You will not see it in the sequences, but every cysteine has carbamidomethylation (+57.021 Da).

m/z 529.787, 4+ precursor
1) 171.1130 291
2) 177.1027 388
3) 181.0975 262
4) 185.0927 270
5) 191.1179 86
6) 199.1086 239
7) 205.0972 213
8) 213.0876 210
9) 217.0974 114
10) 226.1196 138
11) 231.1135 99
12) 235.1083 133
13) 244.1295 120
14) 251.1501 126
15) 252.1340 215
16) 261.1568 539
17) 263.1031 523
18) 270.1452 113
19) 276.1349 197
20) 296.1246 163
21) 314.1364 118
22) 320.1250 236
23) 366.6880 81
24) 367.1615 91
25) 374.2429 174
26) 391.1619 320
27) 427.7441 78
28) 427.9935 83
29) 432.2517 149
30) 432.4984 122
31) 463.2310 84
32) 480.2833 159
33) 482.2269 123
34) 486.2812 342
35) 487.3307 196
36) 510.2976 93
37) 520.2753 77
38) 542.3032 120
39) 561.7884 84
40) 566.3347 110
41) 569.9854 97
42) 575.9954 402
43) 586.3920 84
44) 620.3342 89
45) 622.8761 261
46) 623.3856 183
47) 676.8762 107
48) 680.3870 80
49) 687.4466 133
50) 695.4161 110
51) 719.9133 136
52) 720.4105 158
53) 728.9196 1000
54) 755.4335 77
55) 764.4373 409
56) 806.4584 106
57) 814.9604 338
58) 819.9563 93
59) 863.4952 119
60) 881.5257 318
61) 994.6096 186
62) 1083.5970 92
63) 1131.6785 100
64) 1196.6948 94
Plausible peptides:
1. AGFDPTAPDLHLGHTVLINK: 99%
Modified residues: none
Chemical formula: C96H150N26O28
Theoretical neutral mass: 2115.1113 Da
Explained intensity: 81%
Bonds covered: 15 of 19
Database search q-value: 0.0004
Order not shown by the fragments: A1-F3, G13-H14, N19-K20
Fragment matches: 261.16 (y2) | 374.24 (y3) | 487.33 (y4) | 586.39 (y5) | 687.45 (y6) | 881.53 (y8) | 994.61 (y9) | 1131.68 (y10) | 566.33 (y10(2+)) | 622.88 (y11(2+)) | 680.39 (y12(2+)) | 728.92 (y13(2+)) | 486.28 (y13(3+)) | 764.44 (y14(2+)) | 814.96 (y15(2+)) | 863.50 (y16(2+)) | 576.00 (y16(3+)) | 276.13 (b3) | 391.16 (b4) | 244.13 (y2-NH3) | 432.25 (y8-H2O(2+)) | 719.91 (y13-H2O(2+)) | 720.41 (y13-NH3(2+)) | 755.43 (y14-H2O(2+)) | 806.46 (y15-NH3(2+)) | 171.11 (internal LG) | 177.10 (internal GF-CO) | 181.10 (internal PT-H2O) | 185.09 (internal DP-CO) | 199.11 (internal PT) | 205.10 (internal GF) | 213.09 (internal DP) | 235.11 (internal FD-CO) | 251.15 (internal LH) | 252.13 (internal PTA-H2O) | 263.10 (internal FD) | 270.15 (internal PTA) | 296.12 (internal DPT-H2O) | 314.14 (internal DPT) | 320.13 (internal GFD) | 463.23 (internal PDLH) | 482.23 (internal PTAPD)

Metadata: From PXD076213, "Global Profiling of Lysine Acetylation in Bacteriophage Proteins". Enzyme: trypsin. Acquired on Q Exactive HF with HCD.